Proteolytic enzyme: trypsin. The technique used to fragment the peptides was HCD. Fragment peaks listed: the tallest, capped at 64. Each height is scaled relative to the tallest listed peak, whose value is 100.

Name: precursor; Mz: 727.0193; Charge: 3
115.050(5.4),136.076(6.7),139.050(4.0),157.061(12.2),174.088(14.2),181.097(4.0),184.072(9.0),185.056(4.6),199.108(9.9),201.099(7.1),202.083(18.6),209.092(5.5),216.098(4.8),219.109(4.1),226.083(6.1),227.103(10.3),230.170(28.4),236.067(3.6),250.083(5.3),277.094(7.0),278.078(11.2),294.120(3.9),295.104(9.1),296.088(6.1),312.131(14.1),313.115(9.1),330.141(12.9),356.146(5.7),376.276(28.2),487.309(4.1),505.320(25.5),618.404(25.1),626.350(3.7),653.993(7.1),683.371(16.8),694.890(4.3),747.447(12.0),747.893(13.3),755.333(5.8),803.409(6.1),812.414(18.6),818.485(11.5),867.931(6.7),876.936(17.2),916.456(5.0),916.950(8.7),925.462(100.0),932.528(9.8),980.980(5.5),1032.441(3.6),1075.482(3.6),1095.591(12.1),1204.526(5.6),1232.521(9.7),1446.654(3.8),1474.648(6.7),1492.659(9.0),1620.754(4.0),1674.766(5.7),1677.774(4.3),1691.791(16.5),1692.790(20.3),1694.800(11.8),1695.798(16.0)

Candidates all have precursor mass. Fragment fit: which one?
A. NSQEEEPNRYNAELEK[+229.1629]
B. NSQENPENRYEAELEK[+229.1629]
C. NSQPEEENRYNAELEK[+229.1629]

Best fit: C

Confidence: secure, 99%
Fragment assignments:
Imm-Y: 136.076
a2: 174.088
b2-H2O: 184.072
b2-NH3: 185.056
internal PE-CO: 199.108
b2: 202.083
internal PE-H2O: 209.092
internal SQ: 216.098
internal PE: 227.103
tag ion: 230.170
b3-H2O: 312.131
b3-NH3: 313.115
b3: 330.141
internal PEE: 356.146
y1: 376.276
y2-H2O: 487.309
y2: 505.320
y3: 618.404
y8 2+: 626.350
y9 2+: 683.371
y4: 747.447
y10 2+: 747.893
internal PEEENR: 755.333
y11-H2O 2+: 803.409
y11 2+: 812.414
y5: 818.485
y12-H2O 2+: 867.931
y12 2+: 876.936
y13-H2O 2+: 916.456
y13-NH3 2+: 916.950
y13 2+: 925.462
y6: 932.528
y14-NH3 2+: 980.980
y7: 1095.591